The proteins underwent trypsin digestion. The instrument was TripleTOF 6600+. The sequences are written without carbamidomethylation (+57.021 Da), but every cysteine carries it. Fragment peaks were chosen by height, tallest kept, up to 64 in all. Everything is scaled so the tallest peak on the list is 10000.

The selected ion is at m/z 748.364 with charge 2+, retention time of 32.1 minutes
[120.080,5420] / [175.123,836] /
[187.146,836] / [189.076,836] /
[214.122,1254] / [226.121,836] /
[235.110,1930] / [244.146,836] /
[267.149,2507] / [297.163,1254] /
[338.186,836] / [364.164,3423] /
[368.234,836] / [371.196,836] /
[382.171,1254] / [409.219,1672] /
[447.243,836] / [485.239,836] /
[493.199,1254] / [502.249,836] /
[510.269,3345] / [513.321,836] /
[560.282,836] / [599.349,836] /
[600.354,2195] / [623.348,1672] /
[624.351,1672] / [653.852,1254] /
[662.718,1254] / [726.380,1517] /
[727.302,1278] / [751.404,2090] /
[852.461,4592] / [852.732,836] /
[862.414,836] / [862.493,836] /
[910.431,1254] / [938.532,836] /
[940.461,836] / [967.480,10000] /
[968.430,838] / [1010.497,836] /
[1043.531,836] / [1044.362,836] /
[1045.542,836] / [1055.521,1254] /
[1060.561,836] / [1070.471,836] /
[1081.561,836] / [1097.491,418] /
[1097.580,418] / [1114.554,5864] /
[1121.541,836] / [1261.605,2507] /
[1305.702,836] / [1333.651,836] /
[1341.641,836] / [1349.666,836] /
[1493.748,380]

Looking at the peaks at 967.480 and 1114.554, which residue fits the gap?
With a residue mass of 147.068, phenylalanine (F) matches the gap of 147.074.

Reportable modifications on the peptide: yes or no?
No modifications to list.

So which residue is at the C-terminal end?
R, that is, arginine.

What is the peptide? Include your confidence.
FSFFDTQLTAYR
Conf.: 99%

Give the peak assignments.
y8 = 967.48, y9 = 1114.55, imm(F) = 120.08, y7 = 852.46, b3-H2O = 364.16, y4 = 510.27, y10 = 1261.61, y6 = 751.40, b2 = 235.11, y3 = 409.22, y5 = 623.35, b6-H2O = 727.30, b3 = 382.17, y2 = 338.19, b9-NH3 = 1070.47